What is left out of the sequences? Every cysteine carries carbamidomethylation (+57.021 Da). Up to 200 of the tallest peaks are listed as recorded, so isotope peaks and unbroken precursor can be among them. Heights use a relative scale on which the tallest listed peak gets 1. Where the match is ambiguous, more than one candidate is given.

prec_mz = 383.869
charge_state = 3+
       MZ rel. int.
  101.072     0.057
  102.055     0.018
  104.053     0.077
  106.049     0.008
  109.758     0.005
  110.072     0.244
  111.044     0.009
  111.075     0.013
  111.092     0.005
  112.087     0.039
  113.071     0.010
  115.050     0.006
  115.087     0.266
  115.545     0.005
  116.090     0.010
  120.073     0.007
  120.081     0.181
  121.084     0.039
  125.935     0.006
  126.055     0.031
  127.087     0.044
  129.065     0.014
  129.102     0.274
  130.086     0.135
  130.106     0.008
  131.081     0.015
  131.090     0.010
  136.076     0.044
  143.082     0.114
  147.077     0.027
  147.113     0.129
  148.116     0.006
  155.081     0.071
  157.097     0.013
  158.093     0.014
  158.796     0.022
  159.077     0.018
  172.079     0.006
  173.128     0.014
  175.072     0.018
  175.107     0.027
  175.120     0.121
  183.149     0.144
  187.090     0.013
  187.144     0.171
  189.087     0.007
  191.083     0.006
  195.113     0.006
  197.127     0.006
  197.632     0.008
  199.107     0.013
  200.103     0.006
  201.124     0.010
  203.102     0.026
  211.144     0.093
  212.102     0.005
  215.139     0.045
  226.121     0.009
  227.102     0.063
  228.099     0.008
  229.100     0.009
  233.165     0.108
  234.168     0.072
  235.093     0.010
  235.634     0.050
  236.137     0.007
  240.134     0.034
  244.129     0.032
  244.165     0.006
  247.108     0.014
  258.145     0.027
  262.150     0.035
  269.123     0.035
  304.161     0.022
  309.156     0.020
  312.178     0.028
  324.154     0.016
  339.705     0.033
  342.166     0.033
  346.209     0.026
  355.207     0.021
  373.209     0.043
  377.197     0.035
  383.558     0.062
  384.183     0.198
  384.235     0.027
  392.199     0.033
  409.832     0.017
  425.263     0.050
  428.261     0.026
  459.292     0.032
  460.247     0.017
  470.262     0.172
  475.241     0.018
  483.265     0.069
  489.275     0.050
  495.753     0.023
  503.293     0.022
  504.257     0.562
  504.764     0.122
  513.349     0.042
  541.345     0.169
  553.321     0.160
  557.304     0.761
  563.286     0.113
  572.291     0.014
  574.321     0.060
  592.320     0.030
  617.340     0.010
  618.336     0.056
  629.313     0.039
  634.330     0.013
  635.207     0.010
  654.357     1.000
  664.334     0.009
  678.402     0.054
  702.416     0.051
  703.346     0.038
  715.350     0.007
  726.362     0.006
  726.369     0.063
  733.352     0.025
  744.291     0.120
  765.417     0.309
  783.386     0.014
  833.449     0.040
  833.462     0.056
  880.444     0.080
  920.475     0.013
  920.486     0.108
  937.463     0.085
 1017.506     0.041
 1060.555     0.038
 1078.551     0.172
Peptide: AASSMKDLAQK (prob. 99%)
Mods: none | Formula: C47H84N14O17S | Calculated mass: 1148.5860 Da | Explained intensity: 25% | Organism: Homo sapiens | Order not shown by the fragments: A9-Q10
Peak assignments: 147.11 [y1], 346.21 [y3], 459.29 [y4], 574.32 [y5], 702.42 [y6], 833.45 [y7], 920.49 [y8], 504.26 [y9^2], 1078.55 [y10], 143.08 [b2], 129.10 [y1-H2O], 130.09 [y1-NH3], 258.15 [y2-NH3], 495.75 [y9-NH3^2], 1060.56 [y10-H2O], 212.10 [b3-H2O], 115.09 [a2], 101.07 [imm(Q)], 104.05 [imm(M)], 116.09 [a2 isotope], 130.11 [y1-H2O isotope], 131.09 [y1-NH3 isotope], 148.12 [y1 isotope]

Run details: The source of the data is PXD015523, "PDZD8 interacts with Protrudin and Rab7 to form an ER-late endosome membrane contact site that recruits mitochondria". Sample species: Homo sapiens. Experimental condition: strain: HCT116; material: cells; treatment: DSP crosslinking; extract: immunoprecipitation, on-bead tryptic digest. The digest was prepared with trypsin. The experiment used Q Exactive Plus as its mass spectrometer. Multiply charged fragments may be listed at their singly charged m/z, since the data were charge-deconvoluted.